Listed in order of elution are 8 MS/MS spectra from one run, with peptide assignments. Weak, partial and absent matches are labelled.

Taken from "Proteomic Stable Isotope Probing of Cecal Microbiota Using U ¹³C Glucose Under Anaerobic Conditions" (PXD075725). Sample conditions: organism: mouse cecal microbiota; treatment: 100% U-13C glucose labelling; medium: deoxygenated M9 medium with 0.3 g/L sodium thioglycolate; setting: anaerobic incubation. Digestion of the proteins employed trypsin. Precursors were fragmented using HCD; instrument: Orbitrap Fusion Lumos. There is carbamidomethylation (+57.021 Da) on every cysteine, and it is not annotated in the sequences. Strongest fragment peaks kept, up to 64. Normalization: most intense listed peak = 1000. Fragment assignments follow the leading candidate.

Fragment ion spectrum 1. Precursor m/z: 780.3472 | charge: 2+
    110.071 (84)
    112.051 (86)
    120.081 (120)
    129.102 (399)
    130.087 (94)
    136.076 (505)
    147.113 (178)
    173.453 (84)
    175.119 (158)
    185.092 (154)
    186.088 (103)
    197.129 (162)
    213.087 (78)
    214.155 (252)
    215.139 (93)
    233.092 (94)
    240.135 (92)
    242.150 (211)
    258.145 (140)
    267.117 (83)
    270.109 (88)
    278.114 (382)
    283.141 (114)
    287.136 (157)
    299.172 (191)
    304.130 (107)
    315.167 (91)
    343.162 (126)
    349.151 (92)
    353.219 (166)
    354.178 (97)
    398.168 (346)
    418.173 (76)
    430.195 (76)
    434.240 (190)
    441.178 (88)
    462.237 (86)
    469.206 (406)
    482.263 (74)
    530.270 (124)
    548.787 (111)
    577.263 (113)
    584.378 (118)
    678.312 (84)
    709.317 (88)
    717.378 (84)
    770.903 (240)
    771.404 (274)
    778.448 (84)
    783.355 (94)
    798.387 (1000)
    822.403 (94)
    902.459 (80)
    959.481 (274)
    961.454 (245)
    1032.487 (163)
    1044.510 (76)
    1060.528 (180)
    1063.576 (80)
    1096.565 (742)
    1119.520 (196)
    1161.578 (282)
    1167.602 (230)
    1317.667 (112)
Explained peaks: 175.119 (y1 +R) | 530.270 (y5) | 798.387 (y8 +PGN) | 961.454 (y9 +Y) | 1032.487 (y10 +A) | 1119.520 (y11 +S) | 278.114 (b2 +YN) | 441.178 (b3 +Y) | 136.076 (imm. Y)
Top candidate: YNYSAYPGNPNGSR
Confidence in the match: 0.99
Mods: none
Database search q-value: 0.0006
Order not fixed by the main ion series: Y1-N2, P7-N9, P10-S13

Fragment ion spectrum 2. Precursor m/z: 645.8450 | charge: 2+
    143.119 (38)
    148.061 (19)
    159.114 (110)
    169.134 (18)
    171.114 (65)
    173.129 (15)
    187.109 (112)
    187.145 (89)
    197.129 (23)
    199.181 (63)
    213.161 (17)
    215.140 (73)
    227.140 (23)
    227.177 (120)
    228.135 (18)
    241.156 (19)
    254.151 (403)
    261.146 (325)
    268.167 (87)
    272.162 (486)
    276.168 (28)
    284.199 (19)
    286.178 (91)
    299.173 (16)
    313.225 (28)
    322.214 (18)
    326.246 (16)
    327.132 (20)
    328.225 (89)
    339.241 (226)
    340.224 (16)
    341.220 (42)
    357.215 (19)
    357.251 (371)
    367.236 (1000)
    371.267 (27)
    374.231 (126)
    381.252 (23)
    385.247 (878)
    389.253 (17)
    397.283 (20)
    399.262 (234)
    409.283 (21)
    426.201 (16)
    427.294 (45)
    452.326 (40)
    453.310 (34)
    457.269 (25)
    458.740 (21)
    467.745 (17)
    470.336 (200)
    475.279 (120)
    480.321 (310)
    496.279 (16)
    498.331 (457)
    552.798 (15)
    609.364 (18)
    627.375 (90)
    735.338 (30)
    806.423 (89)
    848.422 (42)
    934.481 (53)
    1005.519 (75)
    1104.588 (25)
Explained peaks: 276.168 (y2 +TR) | 389.253 (y3 +I) | 806.423 (y7) | 934.481 (y8 +Q) | 467.745 (y8++) | 1005.519 (y9 +A) | 1104.588 (y10 +V) | 552.798 (y10++) | 187.109 (b2 +SV) | 286.178 (b3 +V) | 357.215 (b4 +A) | 458.740 (y8-H2O++) | 268.167 (b3-H2O) | 159.114 (a2)
Top candidate: SVVAQCGSLITR
Confidence in the match: 0.90
Mods: only the fixed ones
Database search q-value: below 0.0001
Order not fixed by the main ion series: S1-V2, C6-L9, T11-R12

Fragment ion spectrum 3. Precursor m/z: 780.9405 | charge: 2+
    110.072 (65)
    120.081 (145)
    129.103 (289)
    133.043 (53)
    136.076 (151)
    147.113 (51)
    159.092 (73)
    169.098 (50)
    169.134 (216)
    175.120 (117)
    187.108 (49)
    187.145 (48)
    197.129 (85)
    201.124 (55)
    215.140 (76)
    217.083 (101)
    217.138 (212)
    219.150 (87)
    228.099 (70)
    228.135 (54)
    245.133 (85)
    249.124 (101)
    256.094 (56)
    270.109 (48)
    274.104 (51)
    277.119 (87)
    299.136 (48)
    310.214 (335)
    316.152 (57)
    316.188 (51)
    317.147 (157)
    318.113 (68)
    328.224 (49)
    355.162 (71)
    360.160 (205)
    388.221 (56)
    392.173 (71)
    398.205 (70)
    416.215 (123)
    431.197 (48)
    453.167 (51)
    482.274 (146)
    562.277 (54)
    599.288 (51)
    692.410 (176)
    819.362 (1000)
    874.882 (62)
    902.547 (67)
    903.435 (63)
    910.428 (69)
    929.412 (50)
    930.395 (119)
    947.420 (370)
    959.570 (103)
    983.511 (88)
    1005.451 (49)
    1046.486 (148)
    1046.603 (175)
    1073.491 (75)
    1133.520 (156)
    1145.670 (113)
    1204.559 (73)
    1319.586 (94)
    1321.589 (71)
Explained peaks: 147.113 (y1 +K) | 482.274 (y4 +PTH) | 692.410 (y6 +PL) | 902.547 (y8 +PI) | 959.570 (y9 +G) | 1046.603 (y10 +S) | 1145.670 (y11 +V) | 317.147 (b4) | 416.215 (b5 +V) | 129.103 (y1-H2O) | 228.099 (b3-H2O) | 299.136 (b4-H2O) | 398.205 (b5-H2O) | 388.221 (a5) | 110.072 (imm. H)
Top candidate: STGAVVSGPIPLPTHK
Confidence in the match: 0.99
Mods: none
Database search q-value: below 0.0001
Order not fixed by the main ion series: S1-A4, P9-I10, P11-L12, P13-H15

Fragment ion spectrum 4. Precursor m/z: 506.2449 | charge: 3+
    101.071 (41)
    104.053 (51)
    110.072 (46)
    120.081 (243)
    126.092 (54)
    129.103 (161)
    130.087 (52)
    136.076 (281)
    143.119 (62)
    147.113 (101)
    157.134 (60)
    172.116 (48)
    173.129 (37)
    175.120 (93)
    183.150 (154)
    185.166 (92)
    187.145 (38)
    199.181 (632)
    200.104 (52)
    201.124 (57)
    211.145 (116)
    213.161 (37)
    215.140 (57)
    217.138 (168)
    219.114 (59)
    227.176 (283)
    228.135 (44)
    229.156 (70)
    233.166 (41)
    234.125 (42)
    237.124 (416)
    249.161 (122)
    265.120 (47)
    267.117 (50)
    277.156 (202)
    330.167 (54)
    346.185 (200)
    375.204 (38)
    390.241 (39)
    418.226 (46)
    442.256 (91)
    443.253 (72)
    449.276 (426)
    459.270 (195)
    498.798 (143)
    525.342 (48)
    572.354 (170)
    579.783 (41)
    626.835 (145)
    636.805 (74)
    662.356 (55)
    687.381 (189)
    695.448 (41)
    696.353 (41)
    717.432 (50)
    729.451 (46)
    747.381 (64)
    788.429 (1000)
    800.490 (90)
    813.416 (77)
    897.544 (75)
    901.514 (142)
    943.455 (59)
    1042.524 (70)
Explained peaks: 175.120 (y1 +R) | 579.783 (y9++) | 636.805 (y10++ +N) | 217.138 (a2) | 104.053 (imm. M) | 110.072 (imm. H) | 120.081 (imm. F)
Top candidate: MLNFLENHDEVR
Confidence in the match: 0.90
Mods: none
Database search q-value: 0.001
Order not fixed by the main ion series: M1-L2, F4-V11

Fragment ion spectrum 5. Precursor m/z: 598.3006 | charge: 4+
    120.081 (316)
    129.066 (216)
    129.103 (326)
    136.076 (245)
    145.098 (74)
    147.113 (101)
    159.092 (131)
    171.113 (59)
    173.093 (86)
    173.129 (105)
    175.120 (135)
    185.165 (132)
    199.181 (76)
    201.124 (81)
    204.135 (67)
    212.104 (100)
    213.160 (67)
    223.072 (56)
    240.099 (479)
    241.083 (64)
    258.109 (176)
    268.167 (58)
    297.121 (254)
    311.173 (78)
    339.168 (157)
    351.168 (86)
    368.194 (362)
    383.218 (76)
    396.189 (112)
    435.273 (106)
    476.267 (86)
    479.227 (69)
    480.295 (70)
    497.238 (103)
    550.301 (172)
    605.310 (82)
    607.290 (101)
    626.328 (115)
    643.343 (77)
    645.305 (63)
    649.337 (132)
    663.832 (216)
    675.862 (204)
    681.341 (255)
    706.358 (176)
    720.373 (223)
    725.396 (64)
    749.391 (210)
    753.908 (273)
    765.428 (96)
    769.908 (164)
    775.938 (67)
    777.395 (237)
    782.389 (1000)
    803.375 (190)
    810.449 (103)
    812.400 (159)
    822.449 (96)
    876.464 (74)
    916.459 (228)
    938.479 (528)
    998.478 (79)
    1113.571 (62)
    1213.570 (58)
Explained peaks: 147.113 (y1 +K) | 480.295 (y4 +PHV) | 765.428 (y7 +PST) | 383.218 (y7++) | 822.449 (y8 +G) | 1113.571 (y11 +GSF) | 749.391 (y15++) | 645.305 (b6) | 129.103 (y1-H2O) | 120.081 (imm. F)
Top candidate: EKGCAVFTPSSIGSFGPSTPHVK
Confidence in the match: 0.90
Mods: only the fixed ones
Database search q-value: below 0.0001
Order not fixed by the main ion series: E1-V6, F7-T8, P9-I12, G13-F15, P17-T19, P20-V22
Probable second peptide in the scan: VREETGMLVATEVAMR, charge 3, m/z 597.97; its peaks: 175.120 (y1) | 476.267 (y4) | 605.310 (y5) | 706.358 (y6) | 777.395 (y7) | 803.375 (b7) | 876.464 (y8) | 916.459 (b8)

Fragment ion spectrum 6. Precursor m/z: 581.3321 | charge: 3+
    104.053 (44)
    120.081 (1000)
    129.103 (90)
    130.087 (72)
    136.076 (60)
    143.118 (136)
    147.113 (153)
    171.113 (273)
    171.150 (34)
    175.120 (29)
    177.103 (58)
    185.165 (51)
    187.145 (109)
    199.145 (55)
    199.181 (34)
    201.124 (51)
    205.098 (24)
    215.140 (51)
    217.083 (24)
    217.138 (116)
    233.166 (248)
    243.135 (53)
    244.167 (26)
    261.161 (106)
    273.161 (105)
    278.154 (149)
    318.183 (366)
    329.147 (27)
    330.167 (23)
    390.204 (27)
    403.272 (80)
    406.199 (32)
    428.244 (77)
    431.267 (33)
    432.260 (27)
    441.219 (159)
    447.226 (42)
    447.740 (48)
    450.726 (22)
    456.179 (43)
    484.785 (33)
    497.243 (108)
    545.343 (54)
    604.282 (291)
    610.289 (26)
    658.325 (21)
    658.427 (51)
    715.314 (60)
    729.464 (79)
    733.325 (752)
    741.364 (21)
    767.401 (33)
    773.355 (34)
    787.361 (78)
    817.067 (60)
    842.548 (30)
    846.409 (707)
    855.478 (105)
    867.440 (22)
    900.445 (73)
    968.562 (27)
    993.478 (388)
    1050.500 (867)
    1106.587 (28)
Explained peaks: 175.120 (y1 +R) | 432.260 (y3 +KE) | 545.343 (y4 +L) | 658.427 (y5 +L) | 729.464 (y6 +A) | 842.548 (y7 +L) | 658.325 (b6) | 787.361 (b7 +E) | 900.445 (b8 +L) | 450.726 (b8++)
Top candidate: LRDDASELLALLKER
Confidence in the match: 0.90
Mods: none
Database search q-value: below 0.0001
Order not fixed by the main ion series: L1-S6, K13-E14
Probable second peptide in the scan: LGFLEYYMK, charge 2, m/z 582.29; its peaks: 147.113 (y1) | 171.113 (b2) | 278.154 (y2) | 318.183 (b3) | 431.267 (b4) | 441.219 (y3) | 604.282 (y4) | 733.325 (y5) | 846.409 (y6) | 993.478 (y7) | 1050.500 (y8)

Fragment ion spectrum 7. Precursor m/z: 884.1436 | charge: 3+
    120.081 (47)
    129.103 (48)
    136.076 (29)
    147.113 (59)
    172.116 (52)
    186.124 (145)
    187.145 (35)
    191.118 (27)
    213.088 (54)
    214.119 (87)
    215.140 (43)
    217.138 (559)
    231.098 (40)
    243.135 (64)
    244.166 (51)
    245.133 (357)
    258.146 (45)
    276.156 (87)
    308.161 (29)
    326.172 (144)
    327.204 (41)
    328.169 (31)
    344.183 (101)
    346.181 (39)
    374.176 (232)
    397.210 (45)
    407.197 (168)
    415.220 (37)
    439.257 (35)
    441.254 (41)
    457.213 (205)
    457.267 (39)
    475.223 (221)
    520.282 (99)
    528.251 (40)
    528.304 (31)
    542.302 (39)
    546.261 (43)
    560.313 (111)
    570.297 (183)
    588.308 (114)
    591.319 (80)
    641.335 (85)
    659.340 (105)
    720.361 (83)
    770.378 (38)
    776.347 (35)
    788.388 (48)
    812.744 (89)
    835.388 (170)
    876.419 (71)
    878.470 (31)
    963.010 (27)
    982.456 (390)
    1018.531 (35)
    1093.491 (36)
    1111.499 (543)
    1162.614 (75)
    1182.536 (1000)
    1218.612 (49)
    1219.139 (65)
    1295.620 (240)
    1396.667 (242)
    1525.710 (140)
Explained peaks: 963.010 (y18++) | 1162.614 (y22++) | 214.119 (b2 +NV) | 327.204 (b3 +I) | 1018.531 (y19-NH3++) | 397.210 (b4-NH3) | 186.124 (a2) | 878.470 (prec-NH3+++)
Top candidate: NVISALQSGANKLHGILETLSNKEN
Confidence in the match: 0.60

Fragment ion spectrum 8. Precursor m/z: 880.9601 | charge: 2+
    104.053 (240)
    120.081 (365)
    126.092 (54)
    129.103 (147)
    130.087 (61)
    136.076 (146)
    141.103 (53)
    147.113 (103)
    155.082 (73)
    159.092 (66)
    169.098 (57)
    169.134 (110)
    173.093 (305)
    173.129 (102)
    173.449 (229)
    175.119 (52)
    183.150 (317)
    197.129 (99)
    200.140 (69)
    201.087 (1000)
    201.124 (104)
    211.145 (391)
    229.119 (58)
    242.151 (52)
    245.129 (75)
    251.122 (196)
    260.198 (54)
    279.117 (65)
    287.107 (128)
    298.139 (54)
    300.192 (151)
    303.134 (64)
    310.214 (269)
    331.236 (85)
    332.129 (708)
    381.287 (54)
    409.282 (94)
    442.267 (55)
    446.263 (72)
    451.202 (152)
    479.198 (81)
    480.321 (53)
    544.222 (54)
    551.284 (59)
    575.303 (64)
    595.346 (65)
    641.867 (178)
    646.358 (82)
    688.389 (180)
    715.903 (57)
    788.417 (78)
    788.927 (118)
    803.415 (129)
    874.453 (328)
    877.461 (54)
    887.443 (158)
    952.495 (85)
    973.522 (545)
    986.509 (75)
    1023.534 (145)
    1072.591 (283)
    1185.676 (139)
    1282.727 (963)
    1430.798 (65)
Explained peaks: 147.113 (y1 +K) | 260.198 (y2 +I) | 331.236 (y3 +A) | 446.263 (y4 +D) | 575.303 (y5 +E) | 688.389 (y6 +L) | 803.415 (y7 +D) | 874.453 (y8 +A) | 973.522 (y9 +V) | 1072.591 (y10 +V) | 1185.676 (y11 +L) | 1282.727 (y12 +P) | 641.867 (y12++) | 201.087 (b2 +AE) | 332.129 (b3 +M) | 479.198 (b4 +F) | 129.103 (y1-H2O) | 130.087 (y1-NH3) | 173.093 (a2) | 451.202 (a4) | 183.150 (internal-PL-CO) | 201.124 (internal-DL-CO) | 211.145 (internal-PL) | 229.119 (internal-DL) | 245.129 (internal-FP) | 251.122 (internal-MF-CO) | 279.117 (internal-MF) | 310.214 (internal-PLV) | 409.282 (internal-PLVV) | 480.321 (internal-PLVVA) | 595.346 (internal-PLVVAD) | 104.053 (imm. M) | 120.081 (imm. F)
Top candidate: AEMFPLVVADLEDAIK
Confidence in the match: 0.99
Mods: none
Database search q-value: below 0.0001
Order not fixed by the main ion series: A1-E2